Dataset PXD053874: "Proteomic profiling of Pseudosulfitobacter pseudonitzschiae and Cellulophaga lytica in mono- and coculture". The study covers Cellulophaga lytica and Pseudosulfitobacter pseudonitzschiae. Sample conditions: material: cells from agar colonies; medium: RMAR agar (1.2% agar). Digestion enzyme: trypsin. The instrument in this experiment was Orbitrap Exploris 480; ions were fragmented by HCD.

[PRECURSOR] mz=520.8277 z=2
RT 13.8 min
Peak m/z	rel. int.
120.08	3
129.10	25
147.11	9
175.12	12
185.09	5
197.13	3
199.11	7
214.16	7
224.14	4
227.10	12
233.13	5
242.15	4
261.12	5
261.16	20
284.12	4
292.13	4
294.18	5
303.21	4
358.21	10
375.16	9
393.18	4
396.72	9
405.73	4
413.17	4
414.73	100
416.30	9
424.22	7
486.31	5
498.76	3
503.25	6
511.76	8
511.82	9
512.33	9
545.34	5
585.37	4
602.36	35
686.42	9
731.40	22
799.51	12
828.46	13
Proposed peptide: QLLTVKPNK
Match confidence: secure
Mods: none; Formula: C47H85N13O13; Organism: Cellulophaga lytica; Neutral mass: 1039.641 Da
Annotation: 129.10 (y1-18) | 147.11 (y1) | 214.16 (a2) | 224.14 (b2-18) | 242.15 (b2) | 261.16 (y2) | 358.21 (y3) | 486.31 (y4) | 511.82 (precursor-18^2) | 585.37 (y5) | 686.42 (y6) | 799.51 (y7)